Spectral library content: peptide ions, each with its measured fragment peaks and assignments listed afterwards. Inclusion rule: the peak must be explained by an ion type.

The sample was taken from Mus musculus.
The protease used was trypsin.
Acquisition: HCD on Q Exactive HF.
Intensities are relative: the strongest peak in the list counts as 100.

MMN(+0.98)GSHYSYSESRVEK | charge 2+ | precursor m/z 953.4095
1384.628 = 16 <y11>
1247.593 = 64 <y10>
1084.527 = 81 <y9>
997.484 = 27 <y8>
944.405 = 45 <precursor-H2O 2+>
887.887 = 28 <y15 2+>
880.351 = 39 <b15 2+>
834.432 = 25 <y7>
822.377 = 100 <y14 2+>
813.852 = 29 <y14-NH3 2+>
813.358 = 22 <y14-H2O 2+>
766.304 = 18 <b13 2+>
764.852 = 93 <y13 2+>
747.392 = 12 <y6>
692.824 = 23 <y11 2+>
659.225 = 33 <b6>
618.356 = 22 <y5>
528.183 = 9 <b9-NH3 2+>
235.093 = 11 <a2>
129.103 = 8 <y1-H2O>
ID confidence: secure, 99%

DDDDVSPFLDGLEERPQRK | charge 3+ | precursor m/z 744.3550
1001.003 = 11 <y17 2+>
992.491 = 4 <y17-NH3 2+>
943.494 = 13 <y16 2+>
885.976 = 30 <y15 2+>
836.444 = 100 <y14 2+>
827.931 = 7 <y14-NH3 2+>
827.439 = 6 <y14-H2O 2+>
792.925 = 81 <y13 2+>
784.413 = 5 <y13-NH3 2+>
670.864 = 4 <y11 2+>
647.214 = 5 <b6>
614.319 = 3 <y10 2+>
560.180 = 5 <b5>
556.811 = 32 <y9 2+>
532.188 = 5 <a5>
528.323 = 4 <y4>
461.115 = 40 <b4>
443.104 = 6 <b4-H2O>
417.162 = 4 <int. DDVS>
407.240 = 3 <y6 2+>
346.088 = 20 <b3>
231.061 = 25 <b2>
203.066 = 14 <a2>
187.108 = 11 <int. VS>
171.113 = 3 <int. GL>
159.113 = 20 <int. VS-CO>
147.112 = 11 <y1>
130.086 = 7 <y1-NH3>
129.102 = 10 <y1-H2O>
120.081 = 12 <imm F>
102.055 = 4 <imm E>
ID confidence: secure, 99%

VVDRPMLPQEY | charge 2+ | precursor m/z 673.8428
1165.597 = 7 <b10>
1148.538 = 6 <y9>
1036.565 = 27 <b9>
811.449 = 100 <b7>
783.454 = 61 <a7>
698.364 = 15 <b6>
670.371 = 4 <a6>
536.235 = 24 <y4>
519.209 = 12 <y4-NH3>
470.274 = 9 <b4>
355.161 = 32 <int. PQE>
293.113 = 33 <y2-H2O>
199.145 = 4 <b2>
182.081 = 18 <y1>
171.149 = 13 <a2>
136.076 = 30 <imm Y>
104.053 = 5 <imm M>
102.055 = 7 <imm E>
101.072 = 7 <imm Q>
ID confidence: secure, 99%

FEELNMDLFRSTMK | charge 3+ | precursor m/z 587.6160
1242.594 = 7 <y10>
1128.550 = 7 <y9>
997.513 = 13 <y8>
980.491 = 2 <y8-NH3>
882.482 = 9 <y7>
807.885 = 7 <y13 2+ isotope>
807.389 = 5 <y13 2+>
798.881 = 5 <y13-NH3 2+>
798.383 = 3 <y13-H2O 2+>
769.401 = 7 <y6>
742.865 = 15 <y12 2+>
734.361 = 7 <y12-NH3 2+>
733.858 = 7 <y12-H2O 2+>
678.344 = 10 <y11 2+>
621.801 = 11 <y10 2+>
613.290 = 2 <y10-NH3 2+>
564.781 = 4 <y9 2+>
499.263 = 2 <y8 2+>
466.231 = 2 <y4>
441.749 = 4 <y7 2+>
406.159 = 5 <b3>
379.198 = 5 <y3>
357.178 = 4 <int. ELN>
339.166 = 6 <int. ELN-H2O>
278.153 = 5 <y2>
277.118 = 22 <b2>
259.092 = 5 <int. EE>
249.123 = 45 <a2>
246.091 = 3 <int. NM>
243.135 = 3 <int. EL>
228.134 = 5 <int. LN>
225.124 = 3 <int. EL-H2O>
215.139 = 18 <int. EL-CO>
147.113 = 16 <y1>
130.086 = 10 <y1-NH3>
129.102 = 13 <y1-H2O>
120.081 = 100 <imm F>
104.053 = 6 <imm M>
102.055 = 7 <imm E>
ID confidence: secure, 99%